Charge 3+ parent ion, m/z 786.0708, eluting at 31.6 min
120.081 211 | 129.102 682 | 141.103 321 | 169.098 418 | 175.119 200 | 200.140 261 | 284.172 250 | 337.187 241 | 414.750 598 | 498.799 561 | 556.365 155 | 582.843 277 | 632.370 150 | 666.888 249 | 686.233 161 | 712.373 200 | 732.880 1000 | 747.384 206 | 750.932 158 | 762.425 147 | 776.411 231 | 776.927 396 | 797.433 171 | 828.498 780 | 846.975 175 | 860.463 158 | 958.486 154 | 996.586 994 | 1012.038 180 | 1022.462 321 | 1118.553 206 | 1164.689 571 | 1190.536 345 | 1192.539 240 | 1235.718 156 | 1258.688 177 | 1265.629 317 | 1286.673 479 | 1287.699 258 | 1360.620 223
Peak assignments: 175.119 = y1 +R | 632.370 = y5 | 828.498 = y7 +PV | 414.750 = y7^2 | 996.586 = y9 +PA | 498.799 = y9^2 | 1164.689 = y11 +PA | 582.843 = y11^2 | 1235.718 = y12 +A | 666.888 = y13^2 +P | 750.932 = y15^2 +PA | 686.233 = b6 | 1192.539 = b12 | 1360.620 = b14 +PA | 141.103 = internal-AP-28 | 169.098 = internal-AP | 337.187 = internal-APAP | 120.081 = imm F
Hits:
1. FGQDDVVAPAPAPAPAPVVETKR + an aluminium ion in place of three protons (+23.958 Da) (site open) - 40%
Precursor neutral mass: 2355.191 Da

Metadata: Cleaved with trypsin. Acquisition: HCD on LTQ Orbitrap Elite.